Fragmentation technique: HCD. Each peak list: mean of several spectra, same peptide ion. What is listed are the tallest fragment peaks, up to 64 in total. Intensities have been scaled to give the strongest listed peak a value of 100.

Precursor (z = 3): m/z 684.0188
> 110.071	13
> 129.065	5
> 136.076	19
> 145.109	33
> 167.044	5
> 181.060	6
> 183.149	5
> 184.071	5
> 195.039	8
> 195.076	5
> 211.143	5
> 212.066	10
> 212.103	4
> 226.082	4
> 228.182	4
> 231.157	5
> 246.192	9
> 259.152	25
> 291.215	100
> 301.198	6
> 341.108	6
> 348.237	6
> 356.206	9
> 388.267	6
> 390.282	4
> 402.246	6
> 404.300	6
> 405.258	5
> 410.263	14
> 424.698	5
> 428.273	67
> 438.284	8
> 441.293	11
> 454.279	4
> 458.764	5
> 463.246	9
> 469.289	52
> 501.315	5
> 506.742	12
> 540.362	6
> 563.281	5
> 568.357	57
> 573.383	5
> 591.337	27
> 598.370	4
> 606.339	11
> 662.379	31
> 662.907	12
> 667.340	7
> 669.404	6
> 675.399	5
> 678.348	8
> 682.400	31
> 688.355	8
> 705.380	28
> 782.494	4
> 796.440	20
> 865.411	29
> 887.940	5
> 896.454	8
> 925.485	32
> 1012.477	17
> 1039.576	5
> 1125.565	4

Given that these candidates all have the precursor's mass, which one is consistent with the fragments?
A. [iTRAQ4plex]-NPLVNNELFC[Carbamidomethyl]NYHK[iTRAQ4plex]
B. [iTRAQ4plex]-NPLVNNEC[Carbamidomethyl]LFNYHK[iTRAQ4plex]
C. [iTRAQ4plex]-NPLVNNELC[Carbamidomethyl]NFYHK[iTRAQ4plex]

Option A, [iTRAQ4plex]-NPLVNNELFC[Carbamidomethyl]NYHK[iTRAQ4plex]. Compare the matched b and y ions: 17 for A, 14 for B and 15 for C.

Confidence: 99%
Fragment assignments: 110.071 (immonium H), 136.076 (immonium Y), 145.109 (cleaved tag), 183.149 (internal PL-CO), 211.143 (internal PL), 231.157 (a1), 259.152 (b1), 291.215 (y1), 356.206 (b2), 410.263 (y2-H2O), 424.698 (y5-NH3^2+), 428.273 (y2), 441.293 (a3), 469.289 (b3), 506.742 (y6^2+), 540.362 (a4), 563.281 (y7^2+), 568.357 (b4), 591.337 (y3), 667.340 (internal PLVNNE), 678.348 (precursor-NH3^3+), 682.400 (b5), 688.355 (y4-NH3), 705.380 (y4), 796.440 (b6), 865.411 (y5), 887.940 (y13-NH3^2+), 896.454 (y13^2+), 925.485 (b7), 1012.477 (y6), 1125.565 (y7)